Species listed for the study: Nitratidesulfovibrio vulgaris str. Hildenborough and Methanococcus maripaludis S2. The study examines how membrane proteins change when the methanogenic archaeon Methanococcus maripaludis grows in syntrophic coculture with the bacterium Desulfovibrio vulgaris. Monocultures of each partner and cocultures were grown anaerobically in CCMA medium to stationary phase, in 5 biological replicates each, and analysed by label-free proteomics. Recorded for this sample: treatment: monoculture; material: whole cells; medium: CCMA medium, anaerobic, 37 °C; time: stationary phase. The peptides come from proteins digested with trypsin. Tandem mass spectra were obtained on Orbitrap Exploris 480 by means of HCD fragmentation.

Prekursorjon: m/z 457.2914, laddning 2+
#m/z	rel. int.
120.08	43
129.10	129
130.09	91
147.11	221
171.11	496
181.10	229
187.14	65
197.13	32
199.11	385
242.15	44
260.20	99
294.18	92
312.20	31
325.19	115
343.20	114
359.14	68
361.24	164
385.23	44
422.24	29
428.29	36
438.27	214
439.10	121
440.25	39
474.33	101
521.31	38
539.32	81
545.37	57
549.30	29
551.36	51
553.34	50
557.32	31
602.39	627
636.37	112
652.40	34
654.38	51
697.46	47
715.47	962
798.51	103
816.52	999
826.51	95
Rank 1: PTLGALTIK
Match probability: 99%
Mods: none | Formula: C42H76N10O12 | Theoretical neutral mass: 912.5644 Da | Precursor mass error: +4.2 ppm | Share of listed intensity explained: 83% | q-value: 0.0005 | Source protein: Geranylgeranylglyceryl phosphate synthase (MMP0007, Q6M1A9) | Residues: 109-117 | Cleavage: one end was not made by the enzyme | Order taken from the database: none
Interpreted peaks: {"816.52": "y8", "715.47": "y7", "602.39": "y6", "171.11": "a2", "199.11": "b2", "181.10": "b2-H2O", "147.11": "y1", "361.24": "y3", "129.10": "y1-H2O", "343.20": "int. TLGA", "636.37": "b7-H2O", "798.51": "y8-H2O", "474.33": "y4", "260.20": "y2", "294.18": "b3-H2O", "130.09": "y1-NH3", "545.37": "y5", "654.38": "b7", "553.34": "b6", "697.46": "y7-H2O", "242.15": "int. LGA", "440.25": "b5", "312.20": "b3", "422.24": "b5-H2O"}